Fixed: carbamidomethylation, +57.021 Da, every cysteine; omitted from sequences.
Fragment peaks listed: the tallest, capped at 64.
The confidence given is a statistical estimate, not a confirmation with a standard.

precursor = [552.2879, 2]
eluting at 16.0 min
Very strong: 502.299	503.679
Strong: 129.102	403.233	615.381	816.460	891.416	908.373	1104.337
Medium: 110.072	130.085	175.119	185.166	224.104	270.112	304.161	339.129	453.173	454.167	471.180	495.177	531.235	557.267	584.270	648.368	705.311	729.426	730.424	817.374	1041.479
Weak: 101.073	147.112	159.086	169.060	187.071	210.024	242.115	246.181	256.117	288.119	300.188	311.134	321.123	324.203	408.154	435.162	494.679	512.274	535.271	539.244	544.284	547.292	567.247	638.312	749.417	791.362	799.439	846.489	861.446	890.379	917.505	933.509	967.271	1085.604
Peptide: EGTSNIVVER
How sure: 0.99
Molecular formula: C45H78N14O18; Precursor mass error: -0.5 ppm; Share of listed intensity explained: 38%; Cleavages seen: 8 of 9; Neutral mass: 1102.561 Da; Order not shown by the fragments: E1-G2
Fragment matches: y4 (502.299), y3 (403.233), y5 (615.381), y7 (816.460), b6-H2O (584.270), y6 (729.426), y2 (304.161), b5-H2O (471.180), y1 (175.119), b3-H2O (270.112), y8 (917.505), b2-H2O (169.060), y7-NH3 (799.439), b2 (187.071), b3 (288.119)

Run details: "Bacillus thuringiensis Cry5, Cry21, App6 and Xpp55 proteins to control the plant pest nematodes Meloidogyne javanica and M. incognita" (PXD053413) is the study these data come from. The sample is from Bacillus thuringiensis. The study tested the toxicity of Bacillus thuringiensis crystal proteins (Cry5, Cry21, App6, Xpp55) against the root-knot nematodes Meloidogyne javanica and M. incognita, in vitro and in planta with wild Bt strains. A single proteomic run was acquired, probably to identify the crystal proteins of a Bt strain. The digestion used trypsin. Instrument used: TripleTOF 6600.